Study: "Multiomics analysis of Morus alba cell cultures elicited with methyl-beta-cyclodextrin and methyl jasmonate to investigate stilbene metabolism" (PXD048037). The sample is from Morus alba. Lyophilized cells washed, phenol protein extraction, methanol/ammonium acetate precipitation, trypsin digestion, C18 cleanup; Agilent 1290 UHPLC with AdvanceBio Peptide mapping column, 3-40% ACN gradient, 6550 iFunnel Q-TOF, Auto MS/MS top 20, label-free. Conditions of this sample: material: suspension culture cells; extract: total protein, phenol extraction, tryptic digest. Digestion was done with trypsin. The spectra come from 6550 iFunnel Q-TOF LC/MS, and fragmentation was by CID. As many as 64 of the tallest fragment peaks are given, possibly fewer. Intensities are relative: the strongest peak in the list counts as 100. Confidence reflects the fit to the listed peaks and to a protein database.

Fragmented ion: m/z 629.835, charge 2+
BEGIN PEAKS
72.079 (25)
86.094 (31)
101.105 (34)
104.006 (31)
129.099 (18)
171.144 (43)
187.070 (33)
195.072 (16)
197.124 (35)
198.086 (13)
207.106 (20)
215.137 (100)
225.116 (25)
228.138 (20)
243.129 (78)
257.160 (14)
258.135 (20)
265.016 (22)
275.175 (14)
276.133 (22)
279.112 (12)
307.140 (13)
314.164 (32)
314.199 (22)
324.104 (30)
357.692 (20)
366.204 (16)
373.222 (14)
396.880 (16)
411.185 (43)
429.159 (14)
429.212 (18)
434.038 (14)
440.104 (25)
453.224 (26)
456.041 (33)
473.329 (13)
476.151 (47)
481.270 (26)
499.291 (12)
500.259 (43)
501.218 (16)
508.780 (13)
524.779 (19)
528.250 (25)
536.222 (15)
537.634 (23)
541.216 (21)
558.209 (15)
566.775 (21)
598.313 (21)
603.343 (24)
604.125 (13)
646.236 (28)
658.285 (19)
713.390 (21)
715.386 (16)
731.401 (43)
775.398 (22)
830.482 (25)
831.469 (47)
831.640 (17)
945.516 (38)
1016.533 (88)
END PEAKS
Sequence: EIADVQSQIQK [near certain]
Mods: none
Molecular formula: C53H91N15O20
Calculated mass: 1257.6565 Da
Bonds covered: 6 of 10
Protein match: 65-kDa microtubule-associated protein 1 (L484_012448, W9R8X5)
Position in protein: 221-231
Precursor neutral mass: 1257.655 Da
Residues the ladder does not order: E1-I2, S7-I9, Q10-K11
Peak assignments:
immonium V	72.079
immonium L/I	86.094
a(2)	215.137
y(2)-H2O	257.160
y(2)	275.175
y(6)-NH3++	357.692
y(6)++	366.204
b(4)-H2O	411.185
y(4)-NH3	499.291
y(9)-NH3++	500.259
y(9)++	508.780
y(5)	603.343
y(6)-H2O	713.390
y(6)	731.401
y(7)	830.482
y(8)	945.516
y(9)	1016.533